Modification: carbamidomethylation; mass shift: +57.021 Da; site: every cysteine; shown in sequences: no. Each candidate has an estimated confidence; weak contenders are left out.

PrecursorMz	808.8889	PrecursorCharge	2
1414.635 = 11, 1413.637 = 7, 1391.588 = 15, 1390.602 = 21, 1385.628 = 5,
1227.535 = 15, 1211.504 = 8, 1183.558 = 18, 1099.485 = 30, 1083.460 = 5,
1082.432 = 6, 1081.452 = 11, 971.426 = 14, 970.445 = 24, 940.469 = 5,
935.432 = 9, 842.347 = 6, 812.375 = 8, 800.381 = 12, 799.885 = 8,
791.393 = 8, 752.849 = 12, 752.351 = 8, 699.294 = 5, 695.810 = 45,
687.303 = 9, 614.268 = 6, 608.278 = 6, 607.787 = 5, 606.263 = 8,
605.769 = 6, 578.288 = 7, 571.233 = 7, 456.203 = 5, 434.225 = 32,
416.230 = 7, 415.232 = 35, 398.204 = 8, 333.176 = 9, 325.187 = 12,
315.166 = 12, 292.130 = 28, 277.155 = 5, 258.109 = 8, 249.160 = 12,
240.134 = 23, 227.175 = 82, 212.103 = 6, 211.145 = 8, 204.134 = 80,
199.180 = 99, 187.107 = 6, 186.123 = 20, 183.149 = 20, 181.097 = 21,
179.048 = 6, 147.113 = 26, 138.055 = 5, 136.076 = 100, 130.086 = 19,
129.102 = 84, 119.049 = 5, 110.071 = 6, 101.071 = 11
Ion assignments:
101.071 immonium Q
129.102 y1-H2O
130.086 y1-NH3
136.076 immonium Y
147.113 y1
186.123 y2-H2O
187.107 y2-NH3
199.180 a2
204.134 y2
227.175 b2
249.160 int. LY-CO
258.109 int. QE
277.155 int. LY
292.130 int. YQ
315.166 y3-H2O
333.176 y3
434.225 y4
571.233 y5
605.769 y11-NH3 2+
695.810 y12 2+
699.294 y6
752.351 y13 2+
752.849 y13 2+ isotope
799.885 prec-H2O 2+
800.381 prec-NH3 2+
812.375 y7
970.445 y9
1099.485 y10
1183.558 b10
1227.535 y11
1390.602 y12
1413.637 b12
1414.635 b12 isotope
Leading candidate: LLYQESALQDTEGK + a sodium ion in place of a proton (+21.982 Da) (site open)
ID confidence: fairly confident, 90%
Precursor neutral mass: 1615.763 Da

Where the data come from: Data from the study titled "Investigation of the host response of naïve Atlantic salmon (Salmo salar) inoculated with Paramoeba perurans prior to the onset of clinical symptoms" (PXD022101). organism=Salmo salar. Digest: trypsin. Fragmentation was carried out by HCD, with Q Exactive as the instrument.